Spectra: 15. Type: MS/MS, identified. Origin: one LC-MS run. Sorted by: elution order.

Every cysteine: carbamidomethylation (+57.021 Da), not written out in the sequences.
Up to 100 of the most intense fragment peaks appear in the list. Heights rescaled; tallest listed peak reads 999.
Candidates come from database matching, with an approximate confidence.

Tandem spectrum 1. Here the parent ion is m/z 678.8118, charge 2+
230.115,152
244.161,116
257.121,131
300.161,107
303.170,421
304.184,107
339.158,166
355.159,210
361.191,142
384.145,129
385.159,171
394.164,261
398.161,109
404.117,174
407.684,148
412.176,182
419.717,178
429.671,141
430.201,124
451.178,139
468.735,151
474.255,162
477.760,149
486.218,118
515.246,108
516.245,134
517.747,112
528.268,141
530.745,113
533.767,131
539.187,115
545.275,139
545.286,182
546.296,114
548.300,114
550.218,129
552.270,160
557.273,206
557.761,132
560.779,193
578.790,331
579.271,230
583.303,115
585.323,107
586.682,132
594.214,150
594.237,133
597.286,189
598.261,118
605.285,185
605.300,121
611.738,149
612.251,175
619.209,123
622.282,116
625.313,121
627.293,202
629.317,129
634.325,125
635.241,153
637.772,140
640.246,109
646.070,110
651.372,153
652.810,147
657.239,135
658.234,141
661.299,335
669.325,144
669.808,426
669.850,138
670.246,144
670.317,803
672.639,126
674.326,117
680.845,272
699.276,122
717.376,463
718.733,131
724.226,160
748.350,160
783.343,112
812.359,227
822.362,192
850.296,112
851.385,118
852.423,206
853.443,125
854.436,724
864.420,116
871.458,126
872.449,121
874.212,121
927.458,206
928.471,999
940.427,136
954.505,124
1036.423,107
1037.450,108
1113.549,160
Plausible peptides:
1) ENCVHSVIDQR: 0.90
Order not shown by the fragments: E1-N2, S6-D9, Q10-R11
Identified fragments:
- y2, 303.170
- b3, 404.117
- y8-NH3++, 468.735
- y9++, 557.273
- y10-H2O++, 605.300
- a5, 612.251
- b5, 640.246
- precursor-H2O++, 669.808
- precursor-NH3++, 670.317
- y6, 717.376
- y7, 854.436
- b9-H2O, 1036.423
- b9-NH3, 1037.450
- y9, 1113.549

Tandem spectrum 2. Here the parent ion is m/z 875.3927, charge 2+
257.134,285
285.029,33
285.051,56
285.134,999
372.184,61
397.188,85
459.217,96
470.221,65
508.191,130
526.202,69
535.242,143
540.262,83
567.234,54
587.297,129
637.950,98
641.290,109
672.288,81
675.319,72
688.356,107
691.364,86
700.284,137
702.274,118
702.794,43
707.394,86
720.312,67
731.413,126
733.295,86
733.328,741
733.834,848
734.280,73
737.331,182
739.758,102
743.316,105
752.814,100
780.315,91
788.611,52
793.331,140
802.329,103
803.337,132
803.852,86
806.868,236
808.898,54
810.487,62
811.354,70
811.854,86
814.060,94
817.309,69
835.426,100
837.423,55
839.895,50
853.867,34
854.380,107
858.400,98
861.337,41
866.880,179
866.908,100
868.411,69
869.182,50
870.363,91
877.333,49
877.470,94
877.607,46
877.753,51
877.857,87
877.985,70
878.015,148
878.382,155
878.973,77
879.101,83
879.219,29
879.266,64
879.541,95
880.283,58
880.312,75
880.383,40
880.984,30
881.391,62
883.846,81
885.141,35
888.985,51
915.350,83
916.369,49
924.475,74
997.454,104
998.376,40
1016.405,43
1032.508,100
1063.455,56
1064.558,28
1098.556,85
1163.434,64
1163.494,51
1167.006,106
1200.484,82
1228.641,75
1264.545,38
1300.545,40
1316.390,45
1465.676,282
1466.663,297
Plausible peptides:
1) HFPSACQSFTHTTTK: 0.99
Order not shown by the fragments: P3-S4, Q7-S8, T12-K15
Identified fragments:
- a2, 257.134
- b2, 285.134
- b5, 540.262
- y11++, 641.290
- a6, 672.288
- y6, 688.356
- b6, 700.284
- y13++, 733.328
- y13++ M+1, 733.834
- b13-NH3++, 743.316
- b14-H2O++, 793.331
- y14++, 806.868
- y7, 835.426
- precursor-NH3++, 866.880
- y9-H2O, 1032.508
- b10, 1163.494
- y11-NH3, 1264.545
- b11, 1300.545
- y13, 1465.676

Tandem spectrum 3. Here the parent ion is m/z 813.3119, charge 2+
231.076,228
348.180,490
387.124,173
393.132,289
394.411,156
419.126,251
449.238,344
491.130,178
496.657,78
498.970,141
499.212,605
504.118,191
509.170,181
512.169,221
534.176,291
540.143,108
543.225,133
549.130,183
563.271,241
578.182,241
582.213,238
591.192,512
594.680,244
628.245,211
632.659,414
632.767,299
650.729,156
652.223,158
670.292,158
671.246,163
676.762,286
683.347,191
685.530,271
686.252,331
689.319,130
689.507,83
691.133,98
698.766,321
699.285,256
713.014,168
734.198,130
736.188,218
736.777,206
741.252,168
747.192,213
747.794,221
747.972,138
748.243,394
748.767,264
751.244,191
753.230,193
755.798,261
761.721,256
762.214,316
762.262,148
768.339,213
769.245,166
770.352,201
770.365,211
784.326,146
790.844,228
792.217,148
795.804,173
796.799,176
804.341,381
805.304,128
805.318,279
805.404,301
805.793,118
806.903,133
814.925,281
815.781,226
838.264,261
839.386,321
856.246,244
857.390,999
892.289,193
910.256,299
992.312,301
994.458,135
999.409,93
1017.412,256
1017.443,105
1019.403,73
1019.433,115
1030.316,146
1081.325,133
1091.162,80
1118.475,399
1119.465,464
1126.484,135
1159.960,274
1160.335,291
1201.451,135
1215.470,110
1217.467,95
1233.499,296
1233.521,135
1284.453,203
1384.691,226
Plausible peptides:
1) DNYDTCSSSFTSNK: 0.99
Order not shown by the fragments: N2-Y3, S9-F10, T11-K14
Identified fragments:
- y4, 449.238
- y6, 683.347
- a6, 741.252
- b6-H2O, 751.244
- y13++, 755.798
- b6, 769.245
- y7, 770.365
- b7-H2O, 838.264
- y8-H2O, 839.386
- y8, 857.390
- y9-H2O, 999.409
- y9, 1017.443
- y10, 1118.475
- y11, 1233.499

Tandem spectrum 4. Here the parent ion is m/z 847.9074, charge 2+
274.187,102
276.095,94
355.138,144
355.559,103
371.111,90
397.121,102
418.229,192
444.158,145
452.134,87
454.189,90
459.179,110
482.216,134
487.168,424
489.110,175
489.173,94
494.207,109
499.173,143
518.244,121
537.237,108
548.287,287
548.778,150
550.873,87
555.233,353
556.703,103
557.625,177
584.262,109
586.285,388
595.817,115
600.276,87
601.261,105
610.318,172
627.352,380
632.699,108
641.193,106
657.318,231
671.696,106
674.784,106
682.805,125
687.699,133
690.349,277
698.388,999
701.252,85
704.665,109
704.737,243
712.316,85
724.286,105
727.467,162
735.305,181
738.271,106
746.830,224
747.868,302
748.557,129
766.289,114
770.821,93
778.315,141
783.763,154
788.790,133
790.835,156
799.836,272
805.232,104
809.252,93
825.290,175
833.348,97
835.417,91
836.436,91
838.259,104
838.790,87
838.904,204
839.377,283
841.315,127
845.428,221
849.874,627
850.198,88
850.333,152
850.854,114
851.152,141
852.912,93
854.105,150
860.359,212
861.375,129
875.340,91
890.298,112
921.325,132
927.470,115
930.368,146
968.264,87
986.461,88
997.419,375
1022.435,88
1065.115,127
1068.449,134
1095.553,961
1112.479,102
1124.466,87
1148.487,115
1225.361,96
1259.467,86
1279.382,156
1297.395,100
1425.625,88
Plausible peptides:
1) AEDGNIPYHAPQQVR: 0.99
Order not shown by the fragments: A1-E2, G4-N5, P7-Y8, P11-Q13, V14-R15
Identified fragments:
- y2, 274.187
- y7++, 418.229
- a5, 459.179
- b5, 487.168
- y9++, 548.287
- y5-NH3, 610.318
- y5, 627.352
- y12++, 690.349
- y6, 698.388
- y13++, 747.868
- precursor-H2O++, 838.904
- b8, 860.359
- b9, 997.419
- b10, 1068.449
- y9, 1095.553
- b11-NH3, 1148.487

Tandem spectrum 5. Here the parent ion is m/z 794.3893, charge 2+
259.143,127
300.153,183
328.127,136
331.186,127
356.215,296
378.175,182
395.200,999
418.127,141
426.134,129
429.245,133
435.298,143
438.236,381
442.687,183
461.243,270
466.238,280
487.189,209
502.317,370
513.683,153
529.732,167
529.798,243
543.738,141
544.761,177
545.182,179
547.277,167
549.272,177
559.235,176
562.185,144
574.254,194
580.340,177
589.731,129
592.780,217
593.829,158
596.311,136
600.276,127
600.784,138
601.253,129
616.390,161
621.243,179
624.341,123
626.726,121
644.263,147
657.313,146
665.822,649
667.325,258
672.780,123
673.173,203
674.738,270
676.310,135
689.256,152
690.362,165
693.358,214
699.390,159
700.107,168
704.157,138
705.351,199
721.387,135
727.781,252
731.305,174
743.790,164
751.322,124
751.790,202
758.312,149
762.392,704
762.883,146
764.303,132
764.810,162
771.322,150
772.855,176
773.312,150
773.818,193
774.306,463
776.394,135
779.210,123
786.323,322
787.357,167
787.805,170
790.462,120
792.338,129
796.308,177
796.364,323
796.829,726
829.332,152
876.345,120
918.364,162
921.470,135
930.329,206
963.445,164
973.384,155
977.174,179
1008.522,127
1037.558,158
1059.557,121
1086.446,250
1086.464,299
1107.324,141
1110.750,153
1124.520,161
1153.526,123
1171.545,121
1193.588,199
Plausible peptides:
1) SGLHAM[+15.9949]ECALLLEK: 0.90
Order not shown by the fragments: S1-L3, M6-A9, L12-K14
Identified fragments:
- b4, 395.200
- b5, 466.238
- b9++, 487.189
- y4, 502.317
- b10++, 543.738
- b6-CH4SO, 549.272
- b11++, 600.276
- y11-NH3++, 657.313
- y11++, 665.822
- precursor-CH4SO++, 762.392
- b9, 973.384
- b10, 1086.464
- y10, 1193.588

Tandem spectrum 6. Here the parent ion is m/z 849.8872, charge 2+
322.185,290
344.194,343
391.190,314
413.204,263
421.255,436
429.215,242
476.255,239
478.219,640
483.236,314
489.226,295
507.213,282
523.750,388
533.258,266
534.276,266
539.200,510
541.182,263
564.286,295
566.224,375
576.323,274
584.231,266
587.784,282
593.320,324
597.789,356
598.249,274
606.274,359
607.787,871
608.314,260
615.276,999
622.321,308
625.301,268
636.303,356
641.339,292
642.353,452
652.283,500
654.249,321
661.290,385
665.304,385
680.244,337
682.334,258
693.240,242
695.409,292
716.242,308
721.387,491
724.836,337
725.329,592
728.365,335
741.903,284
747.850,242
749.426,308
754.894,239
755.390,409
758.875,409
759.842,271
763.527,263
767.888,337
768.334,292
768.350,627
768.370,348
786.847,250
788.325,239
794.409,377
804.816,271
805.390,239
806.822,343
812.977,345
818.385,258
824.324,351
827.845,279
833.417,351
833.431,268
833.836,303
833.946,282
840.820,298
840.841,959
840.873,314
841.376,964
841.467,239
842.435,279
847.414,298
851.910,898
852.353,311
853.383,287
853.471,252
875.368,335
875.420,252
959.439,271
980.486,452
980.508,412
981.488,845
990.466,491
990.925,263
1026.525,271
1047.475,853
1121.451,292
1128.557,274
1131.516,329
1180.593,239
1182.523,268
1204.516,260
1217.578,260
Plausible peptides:
1) YSSSNIGDFLHSTDR: 0.99
Order not shown by the fragments: S3-N5, T13-R15
Identified fragments:
- y3, 391.190
- y7-H2O++, 429.215
- y4, 478.219
- b5, 539.200
- y5-NH3, 598.249
- y5, 615.276
- b6, 652.283
- y13++, 724.836
- y6, 728.365
- y14-NH3++, 759.842
- y14++, 768.350
- b8, 824.324
- precursor-H2O++, 840.873
- precursor-NH3++, 841.376
- y7, 875.420
- y8, 990.466
- y9, 1047.475
- b11-NH3, 1204.516

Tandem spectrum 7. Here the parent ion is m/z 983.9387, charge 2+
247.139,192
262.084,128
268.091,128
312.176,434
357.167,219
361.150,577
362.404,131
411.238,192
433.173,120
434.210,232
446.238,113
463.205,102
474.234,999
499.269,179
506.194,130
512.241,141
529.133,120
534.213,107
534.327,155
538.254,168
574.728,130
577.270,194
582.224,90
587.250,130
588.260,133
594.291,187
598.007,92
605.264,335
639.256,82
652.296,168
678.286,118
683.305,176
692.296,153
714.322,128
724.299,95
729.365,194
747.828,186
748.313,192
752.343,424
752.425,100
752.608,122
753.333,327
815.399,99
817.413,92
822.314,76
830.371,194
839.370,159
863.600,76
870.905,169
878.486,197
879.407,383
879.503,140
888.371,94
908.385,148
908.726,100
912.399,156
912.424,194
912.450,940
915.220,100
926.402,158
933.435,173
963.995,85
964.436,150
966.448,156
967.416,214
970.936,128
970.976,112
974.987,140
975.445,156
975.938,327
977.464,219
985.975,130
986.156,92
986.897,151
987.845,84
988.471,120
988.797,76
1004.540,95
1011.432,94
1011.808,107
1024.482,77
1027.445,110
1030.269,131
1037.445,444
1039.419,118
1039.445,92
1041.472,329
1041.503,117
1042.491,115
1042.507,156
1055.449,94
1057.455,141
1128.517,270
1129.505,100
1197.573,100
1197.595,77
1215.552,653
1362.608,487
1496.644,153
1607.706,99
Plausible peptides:
1) TCVLMFSSEPSTSEVHR: 0.99
Order not shown by the fragments: S11-E14, H16-R17
Identified fragments:
- b2, 262.084
- y2, 312.176
- b3, 361.150
- y3, 411.238
- a4, 446.238
- b4, 474.234
- y9-H2O++, 512.241
- b5, 605.264
- b6, 752.343
- y7, 815.399
- b7, 839.370
- b8-H2O, 908.385
- y8, 912.450
- b8, 926.402
- y16++, 933.435
- precursor-NH3++, 975.445
- precursor-NH3++ M+1, 975.938
- y9-NH3, 1024.482
- a9, 1027.445
- b9-H2O, 1037.445
- y9, 1041.503
- b9, 1055.449
- y10, 1128.517
- y11, 1215.552
- y12, 1362.608

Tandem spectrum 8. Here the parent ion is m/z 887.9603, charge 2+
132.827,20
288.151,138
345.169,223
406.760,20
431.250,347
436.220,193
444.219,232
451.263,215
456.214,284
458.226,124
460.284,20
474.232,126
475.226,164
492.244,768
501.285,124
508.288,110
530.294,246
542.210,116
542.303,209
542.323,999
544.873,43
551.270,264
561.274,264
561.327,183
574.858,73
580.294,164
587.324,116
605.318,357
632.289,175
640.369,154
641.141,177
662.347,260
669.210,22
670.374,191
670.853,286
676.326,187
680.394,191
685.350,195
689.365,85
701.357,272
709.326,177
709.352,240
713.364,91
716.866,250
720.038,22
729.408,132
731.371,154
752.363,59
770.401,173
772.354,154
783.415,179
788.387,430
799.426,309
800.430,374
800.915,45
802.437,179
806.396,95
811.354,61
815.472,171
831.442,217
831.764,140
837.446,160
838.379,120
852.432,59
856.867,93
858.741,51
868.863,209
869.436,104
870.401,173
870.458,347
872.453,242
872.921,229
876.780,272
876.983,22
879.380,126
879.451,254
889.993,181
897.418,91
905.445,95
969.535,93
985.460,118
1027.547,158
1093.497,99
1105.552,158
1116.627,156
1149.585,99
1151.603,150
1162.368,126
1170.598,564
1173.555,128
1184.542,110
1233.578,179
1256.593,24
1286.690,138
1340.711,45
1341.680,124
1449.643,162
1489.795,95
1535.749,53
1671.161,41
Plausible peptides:
1) SSLFGLGSGVAEQPQVAK: 0.99
Order not shown by the fragments: S8-G9, P14-K18
Identified fragments:
- b3, 288.151
- b5-H2O, 474.232
- b5, 492.244
- y5, 542.323
- b6-H2O, 587.324
- b6, 605.318
- b7, 662.347
- y6, 670.374
- y14++, 670.853
- b8-H2O, 731.371
- b9-H2O, 788.387
- y7, 799.426
- y16++, 800.915
- b9, 806.396
- y8-H2O, 852.432
- y8, 870.458
- precursor-NH3++, 879.451
- b10, 905.445
- y9, 969.535
- b12, 1105.552
- y12, 1170.598
- b13, 1233.578
- y14, 1340.711

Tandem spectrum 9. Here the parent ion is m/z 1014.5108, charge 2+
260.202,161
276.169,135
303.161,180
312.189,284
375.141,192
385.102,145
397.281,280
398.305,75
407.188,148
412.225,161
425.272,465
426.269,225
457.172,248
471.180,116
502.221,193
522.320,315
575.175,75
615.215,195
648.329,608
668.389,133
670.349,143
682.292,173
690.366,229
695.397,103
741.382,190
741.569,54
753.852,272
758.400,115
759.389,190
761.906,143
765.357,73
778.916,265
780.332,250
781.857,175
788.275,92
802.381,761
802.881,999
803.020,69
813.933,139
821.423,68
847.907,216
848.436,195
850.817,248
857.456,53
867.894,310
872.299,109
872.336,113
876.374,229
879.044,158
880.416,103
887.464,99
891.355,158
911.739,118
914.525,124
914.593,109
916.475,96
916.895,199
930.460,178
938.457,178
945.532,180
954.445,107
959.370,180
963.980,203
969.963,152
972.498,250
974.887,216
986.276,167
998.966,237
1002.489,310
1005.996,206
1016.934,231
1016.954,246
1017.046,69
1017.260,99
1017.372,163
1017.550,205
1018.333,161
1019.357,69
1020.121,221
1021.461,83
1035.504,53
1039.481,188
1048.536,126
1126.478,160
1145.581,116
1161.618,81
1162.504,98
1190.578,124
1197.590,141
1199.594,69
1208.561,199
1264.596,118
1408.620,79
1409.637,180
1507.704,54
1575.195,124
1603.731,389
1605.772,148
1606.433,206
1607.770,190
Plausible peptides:
1) TPLLPPPDYPQTMTSEIK: 0.90
Order not shown by the fragments: P2-L3, P7-D8, Y9-E16, I17-K18
Identified fragments:
- y2, 260.202
- b3, 312.189
- b4, 425.272
- b5, 522.320
- y13++, 753.852
- y14++, 802.381
- y14++ M+1, 802.881
- y17++, 963.980
- precursor-NH3++, 1005.996
- y10, 1197.590
- y12, 1409.637
- y14, 1603.731

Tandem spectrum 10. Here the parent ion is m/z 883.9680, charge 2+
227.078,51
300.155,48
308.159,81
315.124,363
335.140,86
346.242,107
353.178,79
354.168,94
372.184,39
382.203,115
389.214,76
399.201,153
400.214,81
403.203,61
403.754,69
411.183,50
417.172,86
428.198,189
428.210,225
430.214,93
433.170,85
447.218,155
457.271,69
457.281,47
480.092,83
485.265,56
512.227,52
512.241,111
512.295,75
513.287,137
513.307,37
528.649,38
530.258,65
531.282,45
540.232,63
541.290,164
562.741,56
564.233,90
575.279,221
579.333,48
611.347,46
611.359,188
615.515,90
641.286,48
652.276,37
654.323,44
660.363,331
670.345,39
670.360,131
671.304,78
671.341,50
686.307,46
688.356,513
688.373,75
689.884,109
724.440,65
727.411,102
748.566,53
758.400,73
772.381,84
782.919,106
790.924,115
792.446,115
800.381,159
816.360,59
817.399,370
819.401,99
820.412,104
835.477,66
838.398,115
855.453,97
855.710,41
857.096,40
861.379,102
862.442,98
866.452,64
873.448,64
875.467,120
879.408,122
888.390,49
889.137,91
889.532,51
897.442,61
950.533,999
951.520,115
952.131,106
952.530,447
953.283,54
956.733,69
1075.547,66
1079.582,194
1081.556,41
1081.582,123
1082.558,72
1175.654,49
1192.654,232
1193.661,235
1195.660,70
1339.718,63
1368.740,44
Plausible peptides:
1) GEQLFLEPELVISHR: 0.99
Order not shown by the fragments: P8-E9, S13-R15
Identified fragments:
- b3, 315.124
- int(QLF), 389.214
- y3, 399.201
- a4, 400.214
- b4-NH3, 411.183
- b4, 428.210
- y4, 512.295
- y9-H2O++, 531.282
- b5, 575.279
- y5, 611.359
- a6, 660.363
- b6-H2O, 670.345
- y11++, 670.360
- b6-NH3, 671.341
- b6, 688.373
- y6, 724.440
- y13++, 790.924
- b7-NH3, 800.381
- b7, 817.399
- y7-H2O, 835.477
- y14++, 855.453
- precursor-NH3++, 875.467
- b8-NH3, 897.442
- y8, 950.533
- y9, 1079.582
- y10-NH3, 1175.654
- y10, 1192.654
- y10 M+1, 1193.661
- y11, 1339.718
- b12, 1368.740

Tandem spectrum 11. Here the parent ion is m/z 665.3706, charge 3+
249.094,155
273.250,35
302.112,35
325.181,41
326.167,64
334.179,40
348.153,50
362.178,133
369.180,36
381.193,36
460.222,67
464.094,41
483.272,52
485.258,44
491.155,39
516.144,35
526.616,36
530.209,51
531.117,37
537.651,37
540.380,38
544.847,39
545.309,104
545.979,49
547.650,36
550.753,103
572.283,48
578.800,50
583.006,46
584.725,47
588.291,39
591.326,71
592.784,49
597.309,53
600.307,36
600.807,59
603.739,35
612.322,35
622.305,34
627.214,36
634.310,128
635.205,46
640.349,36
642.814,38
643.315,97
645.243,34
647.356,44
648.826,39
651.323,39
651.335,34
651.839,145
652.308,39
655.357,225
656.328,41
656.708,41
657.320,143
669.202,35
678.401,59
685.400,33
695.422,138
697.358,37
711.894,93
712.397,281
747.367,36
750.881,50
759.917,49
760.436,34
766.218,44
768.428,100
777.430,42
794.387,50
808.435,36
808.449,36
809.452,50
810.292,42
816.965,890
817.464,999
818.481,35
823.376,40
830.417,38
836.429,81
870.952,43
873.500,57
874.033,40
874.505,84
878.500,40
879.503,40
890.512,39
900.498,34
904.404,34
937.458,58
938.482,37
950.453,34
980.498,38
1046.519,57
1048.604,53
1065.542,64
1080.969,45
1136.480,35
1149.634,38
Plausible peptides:
1) [-17.0265]-QHIPLIQVICNPGLRPR: 0.90
Order not shown by the fragments: Q1-H2, V8-I9, P12-R17
Identified fragments:
- b2, 249.094
- a3, 334.179
- b3, 362.178
- y8++, 485.258
- y10++, 591.326
- y11++, 655.357
- y6-NH3, 678.401
- b6, 685.400
- y6, 695.422
- y12++, 711.894
- y13-NH3++, 759.917
- y13++, 768.428
- y14-NH3++, 808.449
- y7, 809.452
- y14++, 816.965
- y14++ M+1, 817.464
- y15++, 873.500
- y9-NH3, 1065.542

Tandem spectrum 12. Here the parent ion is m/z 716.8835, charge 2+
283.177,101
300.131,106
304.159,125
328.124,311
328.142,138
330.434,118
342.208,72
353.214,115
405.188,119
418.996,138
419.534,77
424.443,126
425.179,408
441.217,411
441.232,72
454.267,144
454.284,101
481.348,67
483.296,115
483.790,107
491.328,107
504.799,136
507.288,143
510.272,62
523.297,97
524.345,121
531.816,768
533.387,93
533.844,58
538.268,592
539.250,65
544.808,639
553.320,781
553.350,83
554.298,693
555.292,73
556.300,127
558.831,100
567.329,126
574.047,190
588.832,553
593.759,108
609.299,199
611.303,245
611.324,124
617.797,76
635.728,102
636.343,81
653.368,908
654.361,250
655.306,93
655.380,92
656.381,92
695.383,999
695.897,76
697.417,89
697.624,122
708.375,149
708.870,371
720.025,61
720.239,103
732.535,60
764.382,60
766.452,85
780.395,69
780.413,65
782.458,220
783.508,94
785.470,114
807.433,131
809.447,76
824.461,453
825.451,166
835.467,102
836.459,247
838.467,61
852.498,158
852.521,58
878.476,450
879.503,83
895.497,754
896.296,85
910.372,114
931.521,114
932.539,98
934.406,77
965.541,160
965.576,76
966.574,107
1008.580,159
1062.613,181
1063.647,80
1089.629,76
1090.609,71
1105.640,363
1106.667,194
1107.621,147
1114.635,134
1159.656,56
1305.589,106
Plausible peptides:
1) NNPLAKKEPHER: 0.98
Order not shown by the fragments: N1-P3, L4-K7, E11-R12
Identified fragments:
- y2, 304.159
- y3, 441.217
- y4, 538.268
- b10-H2O++, 556.300
- precursor-NH3++, 708.375
- b7, 766.452
- b8-NH3, 878.476
- b8, 895.497
- y9, 1107.621

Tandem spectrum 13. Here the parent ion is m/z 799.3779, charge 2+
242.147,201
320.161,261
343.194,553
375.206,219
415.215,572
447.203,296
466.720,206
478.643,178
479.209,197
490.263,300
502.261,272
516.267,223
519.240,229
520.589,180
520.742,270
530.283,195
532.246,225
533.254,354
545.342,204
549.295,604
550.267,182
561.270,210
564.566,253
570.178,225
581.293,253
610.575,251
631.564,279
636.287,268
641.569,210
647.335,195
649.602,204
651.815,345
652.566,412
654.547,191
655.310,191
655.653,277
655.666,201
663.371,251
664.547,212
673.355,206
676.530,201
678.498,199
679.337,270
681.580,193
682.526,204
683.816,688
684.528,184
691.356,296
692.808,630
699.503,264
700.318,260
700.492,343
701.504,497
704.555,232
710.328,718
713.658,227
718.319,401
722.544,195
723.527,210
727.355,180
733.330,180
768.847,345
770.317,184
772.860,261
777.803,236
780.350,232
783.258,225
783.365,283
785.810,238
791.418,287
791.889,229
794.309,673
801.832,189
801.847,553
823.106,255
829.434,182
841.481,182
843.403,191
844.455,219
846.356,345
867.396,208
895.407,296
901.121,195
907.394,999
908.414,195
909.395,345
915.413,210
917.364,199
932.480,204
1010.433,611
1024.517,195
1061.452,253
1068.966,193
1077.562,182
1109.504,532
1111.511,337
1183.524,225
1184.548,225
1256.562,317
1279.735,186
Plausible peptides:
1) SIVDYILM[+15.9949]DPMER: 0.85
Order not shown by the fragments: S1-D4, Y5-I6, M8-D9, P10-R13
Identified fragments:
- b4, 415.215
- y4, 532.246
- b6-H2O, 673.355
- b6, 691.356
- y6, 794.309
- y7, 907.394
- y9, 1183.524
Further peaks fit a co-eluting peptide: TIQFVDWCPTGFK, 2+, precursor 799.88. Ions: b3 343.194, b4 490.263, y5 549.295, y7 895.407, y8 1010.433, y9 1109.504, y10 1256.562

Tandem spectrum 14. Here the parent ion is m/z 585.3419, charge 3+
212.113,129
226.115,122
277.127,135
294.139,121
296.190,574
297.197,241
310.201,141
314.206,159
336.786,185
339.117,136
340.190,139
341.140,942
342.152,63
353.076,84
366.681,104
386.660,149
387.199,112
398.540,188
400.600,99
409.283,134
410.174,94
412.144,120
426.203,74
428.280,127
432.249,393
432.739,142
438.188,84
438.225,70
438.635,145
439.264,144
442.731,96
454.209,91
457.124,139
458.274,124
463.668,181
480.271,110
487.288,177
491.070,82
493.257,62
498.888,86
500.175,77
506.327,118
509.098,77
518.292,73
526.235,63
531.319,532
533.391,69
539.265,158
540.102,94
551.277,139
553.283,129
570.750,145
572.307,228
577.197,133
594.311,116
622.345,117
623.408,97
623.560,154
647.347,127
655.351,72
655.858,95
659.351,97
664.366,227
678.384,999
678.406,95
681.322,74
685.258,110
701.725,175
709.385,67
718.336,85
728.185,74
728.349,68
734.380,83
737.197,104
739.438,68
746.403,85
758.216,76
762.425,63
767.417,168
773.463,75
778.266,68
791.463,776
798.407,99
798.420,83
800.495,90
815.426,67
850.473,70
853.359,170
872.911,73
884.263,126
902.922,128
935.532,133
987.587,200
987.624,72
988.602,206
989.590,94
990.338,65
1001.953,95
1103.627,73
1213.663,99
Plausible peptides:
1) LTVIPQDPVLFVGTVR: 0.90
Order not shown by the fragments: L1-V3, P5-D7, P8-V9, G13-R16
Identified fragments:
- b3-H2O, 296.190
- b3, 314.206
- int(PQD), 341.140
- b4-H2O, 409.283
- y4, 432.249
- b5-H2O, 506.327
- y5, 531.319
- y12-H2O++, 655.351
- y12-NH3++, 655.858
- y12++, 664.366
- y6, 678.384
- b7, 767.417
- y7-H2O, 773.463
- y7, 791.463
- y9, 987.587
- y11-NH3, 1213.663

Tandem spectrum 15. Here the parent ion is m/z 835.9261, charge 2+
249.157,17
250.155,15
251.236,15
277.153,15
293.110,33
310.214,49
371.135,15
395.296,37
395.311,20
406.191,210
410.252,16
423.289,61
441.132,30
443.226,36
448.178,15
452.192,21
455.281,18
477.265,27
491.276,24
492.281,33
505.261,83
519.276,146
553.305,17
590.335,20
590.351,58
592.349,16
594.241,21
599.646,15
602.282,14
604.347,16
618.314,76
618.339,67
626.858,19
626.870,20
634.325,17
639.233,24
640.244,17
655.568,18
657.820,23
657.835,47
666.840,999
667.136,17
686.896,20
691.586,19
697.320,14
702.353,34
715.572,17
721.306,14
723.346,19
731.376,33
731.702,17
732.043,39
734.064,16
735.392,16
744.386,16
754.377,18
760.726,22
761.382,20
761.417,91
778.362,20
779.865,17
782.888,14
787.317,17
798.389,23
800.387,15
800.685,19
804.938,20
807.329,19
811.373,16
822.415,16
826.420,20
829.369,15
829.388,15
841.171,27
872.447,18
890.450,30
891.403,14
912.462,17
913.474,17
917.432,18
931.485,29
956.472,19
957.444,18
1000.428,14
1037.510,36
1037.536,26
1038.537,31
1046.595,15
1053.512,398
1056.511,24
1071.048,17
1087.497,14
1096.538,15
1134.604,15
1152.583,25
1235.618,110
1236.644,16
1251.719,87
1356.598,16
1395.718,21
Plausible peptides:
1) IYELVPSFDFLAEK: 0.90
Order not shown by the fragments: I1-Y2, S7-A12, E13-K14
Identified fragments:
- a2, 249.157
- b2, 277.153
- b3, 406.191
- int(YELV), 505.261
- b4, 519.276
- a5, 590.351
- b5, 618.339
- b8-H2O, 931.485
- y8, 956.472
- y9, 1053.512
- y10-H2O, 1134.604
- y10, 1152.583
- b12, 1395.718

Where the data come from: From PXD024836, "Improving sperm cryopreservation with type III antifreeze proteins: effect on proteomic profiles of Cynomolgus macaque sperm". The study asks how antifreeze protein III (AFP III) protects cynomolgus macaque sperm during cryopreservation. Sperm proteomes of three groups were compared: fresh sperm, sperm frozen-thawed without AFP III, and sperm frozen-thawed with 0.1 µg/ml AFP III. Recorded for this sample: organism: Macaca fascicularis; material: sperm. The proteins were cleaved with trypsin. What were the spectra measured on? timsTOF Pro.